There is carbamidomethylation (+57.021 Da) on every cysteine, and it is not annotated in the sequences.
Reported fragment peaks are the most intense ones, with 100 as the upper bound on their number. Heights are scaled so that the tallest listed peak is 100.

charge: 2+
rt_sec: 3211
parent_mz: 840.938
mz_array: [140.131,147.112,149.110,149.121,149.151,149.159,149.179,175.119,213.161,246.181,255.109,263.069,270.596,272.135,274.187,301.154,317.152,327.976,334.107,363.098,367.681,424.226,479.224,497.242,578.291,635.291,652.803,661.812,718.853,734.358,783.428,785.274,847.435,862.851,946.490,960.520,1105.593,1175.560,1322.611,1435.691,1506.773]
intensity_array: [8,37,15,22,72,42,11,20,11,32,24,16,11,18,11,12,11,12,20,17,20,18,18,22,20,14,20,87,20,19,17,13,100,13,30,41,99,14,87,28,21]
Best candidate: DRPHEVLLCSDLVK, high
Modifications: only the fixed ones
Monoisotopic mass: 1679.8665 Da
Share of listed intensity explained: 50%
Bond coverage: 9 of 13
Source protein: MICOS complex subunit MIC25 (CHCHD6, Q9BRQ6)
Protein positions: 210-223
Observed mass: 1679.861 Da
Order not fixed by the main ion series: P3-E5, C9-D11
Peak identities: 147.112 = y1 | 213.161 = int VL | 246.181 = y2 | 255.109 = b2-NH3 | 272.135 = b2 | 363.098 = int CSD | 424.226 = b7++ | 635.291 = b5 | 652.803 = b11-H2O++ | 661.812 = b11++ | 734.358 = b6 | 783.428 = y13++ | 847.435 = b7 | 960.520 = b8 | 1322.611 = b11 | 1435.691 = b12

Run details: Source species: Homo sapiens. Recorded for this sample: material: retinal pigment epithelium, organelle-enriched fraction; clinical group: no AMD (Minnesota Grading System stage 1). Proteins were cut into peptides with trypsin. Which instrument? Orbitrap Fusion Lumos.